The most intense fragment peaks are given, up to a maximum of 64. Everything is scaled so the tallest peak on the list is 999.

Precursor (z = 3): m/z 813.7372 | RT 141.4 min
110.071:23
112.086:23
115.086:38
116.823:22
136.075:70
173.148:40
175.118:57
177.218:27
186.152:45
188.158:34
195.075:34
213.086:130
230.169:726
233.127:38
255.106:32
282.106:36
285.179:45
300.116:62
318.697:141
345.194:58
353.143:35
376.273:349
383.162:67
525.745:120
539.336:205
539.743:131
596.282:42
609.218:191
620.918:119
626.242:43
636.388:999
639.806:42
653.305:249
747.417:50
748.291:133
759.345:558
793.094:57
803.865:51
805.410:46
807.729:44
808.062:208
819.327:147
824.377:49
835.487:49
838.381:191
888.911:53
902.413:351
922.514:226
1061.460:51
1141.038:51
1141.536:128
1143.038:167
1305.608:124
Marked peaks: 376.273 is y1 +K[+229.1629], 539.336 is y2 +Y, 636.388 is y3 +P, 318.697 is y3^2, 835.487 is y5 +AQ, 922.514 is y6 +S, 345.194 is b1 +[+229.1629]-D, 609.218 is b3 +C[+45.9877]D, 383.162 is b4^2 +R, 539.743 is b7^2 +AIE, 596.282 is b8^2 +I, 1305.608 is b9 +N, 653.305 is b9^2, 759.345 is b11^2 +PD, 838.381 is b13^2 +SA, 902.413 is b14^2 +Q, 747.417 is y4-NH3, 748.291 is b4-NH3, 819.327 is b5-NH3, 1061.460 is b7-NH3, 807.729 is prec-H2O^3, 808.062 is prec-NH3^3, 213.086 is int PD, 282.106 is int PDS-H2O, 300.116 is int PDS, 112.086 is imm R-NH3, 136.075 is imm Y, 230.169 is intact tag
Hits: {"[+229.1629]-DC[+45.9877]DRAIEINPDSAQPYK[+229.1629]": "very high, 99%"}
Elemental formula: C98[13C]8H169N25[15N]2O34S2
Mass error: -3.2 ppm
Intensity explained: 80%
Cleavages seen: 12 of 16
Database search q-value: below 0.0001

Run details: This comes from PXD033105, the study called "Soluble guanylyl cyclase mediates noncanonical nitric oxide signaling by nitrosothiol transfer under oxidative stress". The study covers Mus musculus and Rattus norvegicus. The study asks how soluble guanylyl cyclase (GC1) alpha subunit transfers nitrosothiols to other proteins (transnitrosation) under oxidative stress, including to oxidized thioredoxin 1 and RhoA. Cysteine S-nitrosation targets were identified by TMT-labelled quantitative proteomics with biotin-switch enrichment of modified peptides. Proteins were cut into peptides with trypsin. Tandem mass spectra were obtained on Q Exactive HF.